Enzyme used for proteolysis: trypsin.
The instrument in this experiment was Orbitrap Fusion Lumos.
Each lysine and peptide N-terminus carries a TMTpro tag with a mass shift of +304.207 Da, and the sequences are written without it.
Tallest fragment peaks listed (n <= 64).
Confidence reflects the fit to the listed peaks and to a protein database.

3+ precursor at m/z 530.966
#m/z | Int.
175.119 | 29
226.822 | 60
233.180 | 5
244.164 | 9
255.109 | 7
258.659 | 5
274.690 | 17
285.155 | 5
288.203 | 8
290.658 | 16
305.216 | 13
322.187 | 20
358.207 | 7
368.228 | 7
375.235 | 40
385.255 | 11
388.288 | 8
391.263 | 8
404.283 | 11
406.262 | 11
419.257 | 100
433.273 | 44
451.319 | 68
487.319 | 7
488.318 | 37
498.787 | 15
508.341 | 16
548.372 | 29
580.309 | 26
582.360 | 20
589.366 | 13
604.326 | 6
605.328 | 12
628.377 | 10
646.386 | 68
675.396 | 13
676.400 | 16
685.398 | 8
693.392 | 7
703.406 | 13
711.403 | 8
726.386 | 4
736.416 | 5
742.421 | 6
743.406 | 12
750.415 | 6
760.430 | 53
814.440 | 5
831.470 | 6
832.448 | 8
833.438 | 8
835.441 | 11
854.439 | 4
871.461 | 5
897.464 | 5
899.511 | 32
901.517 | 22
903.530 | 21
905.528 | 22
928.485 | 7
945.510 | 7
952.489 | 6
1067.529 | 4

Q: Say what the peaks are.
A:
175.12: y1
285.16: internal-LNG
288.20: y2
305.22: intact tag
358.21: y3-NH3
375.24: y3
391.26: a1
419.26: b1
488.32: y4
589.37: y5
628.38: b3-H2O
646.39: b3
685.40: b4-H2O
703.41: b4
742.42: y7-H2O
743.41: y7-NH3
760.43: y7
814.44: b5-NH3
831.47: b5
871.46: y8-NH3
928.49: b6-NH3
945.51: b6

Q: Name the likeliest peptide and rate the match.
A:
1. NLNGQNGTISLR (0.99)